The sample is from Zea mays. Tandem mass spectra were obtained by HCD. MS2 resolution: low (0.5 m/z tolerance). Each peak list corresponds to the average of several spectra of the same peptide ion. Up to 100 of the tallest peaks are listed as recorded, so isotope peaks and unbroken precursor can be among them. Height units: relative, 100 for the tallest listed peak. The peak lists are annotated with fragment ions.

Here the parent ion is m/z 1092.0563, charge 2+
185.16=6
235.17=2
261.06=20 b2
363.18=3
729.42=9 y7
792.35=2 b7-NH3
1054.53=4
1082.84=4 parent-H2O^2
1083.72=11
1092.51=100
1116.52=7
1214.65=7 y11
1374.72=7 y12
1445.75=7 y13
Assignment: LFFTNDAC[Carbamidomethyl]VKEETPSALLK, 90%
Modifications: carbamidomethylation on C8
Bond coverage: 5 of 18